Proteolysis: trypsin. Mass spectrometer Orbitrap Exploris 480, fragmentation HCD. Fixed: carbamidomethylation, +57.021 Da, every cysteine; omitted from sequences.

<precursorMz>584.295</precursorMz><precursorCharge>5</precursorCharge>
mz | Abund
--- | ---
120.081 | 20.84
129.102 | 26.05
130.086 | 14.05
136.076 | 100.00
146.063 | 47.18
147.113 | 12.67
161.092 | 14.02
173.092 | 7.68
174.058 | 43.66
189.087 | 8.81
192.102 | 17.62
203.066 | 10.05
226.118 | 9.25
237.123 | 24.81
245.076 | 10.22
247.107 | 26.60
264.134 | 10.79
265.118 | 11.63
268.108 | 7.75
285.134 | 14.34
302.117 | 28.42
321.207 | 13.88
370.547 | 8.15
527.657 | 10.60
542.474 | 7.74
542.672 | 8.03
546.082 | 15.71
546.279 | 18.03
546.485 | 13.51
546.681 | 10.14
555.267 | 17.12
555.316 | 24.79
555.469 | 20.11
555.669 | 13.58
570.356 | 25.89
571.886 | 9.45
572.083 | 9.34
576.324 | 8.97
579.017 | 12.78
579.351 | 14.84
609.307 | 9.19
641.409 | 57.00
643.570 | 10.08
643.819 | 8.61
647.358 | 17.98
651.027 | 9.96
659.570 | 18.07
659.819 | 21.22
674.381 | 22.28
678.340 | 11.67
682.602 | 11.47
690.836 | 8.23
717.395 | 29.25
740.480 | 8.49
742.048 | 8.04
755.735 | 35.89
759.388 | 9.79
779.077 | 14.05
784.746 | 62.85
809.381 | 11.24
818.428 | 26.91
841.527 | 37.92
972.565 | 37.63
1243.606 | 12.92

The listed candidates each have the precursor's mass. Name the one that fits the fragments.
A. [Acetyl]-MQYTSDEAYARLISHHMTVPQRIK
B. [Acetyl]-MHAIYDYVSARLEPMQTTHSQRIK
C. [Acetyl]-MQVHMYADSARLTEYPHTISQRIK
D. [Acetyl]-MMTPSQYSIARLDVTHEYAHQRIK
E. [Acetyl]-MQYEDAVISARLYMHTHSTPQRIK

Choice A ([Acetyl]-MQYTSDEAYARLISHHMTVPQRIK).

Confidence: very strong
What each peak is:
129.102 y1-H2O
130.086 y1-NH3
136.076 Y immonium
146.063 a1
147.113 y1
161.092 int. TS-CO
174.058 b1
189.087 int. TS
203.066 int. SD
226.118 int. PQ
237.123 int. YT-CO
245.076 int. DE
247.107 int. YT-H2O
265.118 int. YT
302.117 b2
321.207 y5++
370.547 y9+++
555.316 y9++
641.409 y5
674.381 y17+++
717.395 y18+++
740.480 y6
755.735 y19+++
784.746 y20+++
818.428 y21+++
841.527 y7
972.565 y8